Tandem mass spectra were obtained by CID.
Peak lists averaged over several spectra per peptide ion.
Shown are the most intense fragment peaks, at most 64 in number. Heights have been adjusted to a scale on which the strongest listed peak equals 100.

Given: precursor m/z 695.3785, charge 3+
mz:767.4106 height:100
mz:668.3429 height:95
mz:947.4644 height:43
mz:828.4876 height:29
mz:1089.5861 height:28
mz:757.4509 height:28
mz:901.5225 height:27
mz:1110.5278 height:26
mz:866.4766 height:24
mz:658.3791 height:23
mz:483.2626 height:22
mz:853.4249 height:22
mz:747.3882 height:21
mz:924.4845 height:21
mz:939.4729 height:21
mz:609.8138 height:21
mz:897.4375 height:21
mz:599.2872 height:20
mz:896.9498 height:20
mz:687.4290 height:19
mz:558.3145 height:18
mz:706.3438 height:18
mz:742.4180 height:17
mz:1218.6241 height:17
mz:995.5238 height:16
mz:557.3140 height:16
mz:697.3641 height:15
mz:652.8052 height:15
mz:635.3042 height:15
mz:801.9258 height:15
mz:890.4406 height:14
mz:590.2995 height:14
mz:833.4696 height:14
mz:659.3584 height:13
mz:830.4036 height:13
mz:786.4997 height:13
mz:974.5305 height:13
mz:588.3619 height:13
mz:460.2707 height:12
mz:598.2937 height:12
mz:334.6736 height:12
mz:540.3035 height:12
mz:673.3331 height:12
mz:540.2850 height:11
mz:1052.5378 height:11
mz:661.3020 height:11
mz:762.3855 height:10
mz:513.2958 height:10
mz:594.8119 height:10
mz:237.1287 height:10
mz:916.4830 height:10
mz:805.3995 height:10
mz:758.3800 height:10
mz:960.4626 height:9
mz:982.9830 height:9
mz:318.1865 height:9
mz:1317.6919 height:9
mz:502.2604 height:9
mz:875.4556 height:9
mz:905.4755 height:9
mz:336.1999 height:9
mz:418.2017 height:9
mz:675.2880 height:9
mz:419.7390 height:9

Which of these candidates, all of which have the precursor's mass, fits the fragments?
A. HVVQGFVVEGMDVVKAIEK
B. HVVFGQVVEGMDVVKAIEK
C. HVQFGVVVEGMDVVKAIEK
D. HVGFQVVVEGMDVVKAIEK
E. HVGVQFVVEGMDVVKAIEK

Answer: B
The counts of b and y ions that match are 19 for A, 21 for B, 18 for C, 18 for D and 18 for E.

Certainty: very strong, 99%
Peak labels: 237.1287 (b2); 318.1865 (b3-18); 334.6736 (b6^2+); 336.1999 (b3); 460.2707 (y4); 483.2626 (b4); 540.2850 (b5); 588.3619 (y5); 609.8138 (y11^2+); 659.3584 (y12^2+); 668.3429 (b6); 687.4290 (y6); 767.4106 (b7); 786.4997 (y7); 866.4766 (b8); 901.5225 (y8); 924.4845 (y17^2+); 995.5238 (b9); 1052.5378 (b10); 1089.5861 (y10); 1218.6241 (y11); 1317.6919 (y12)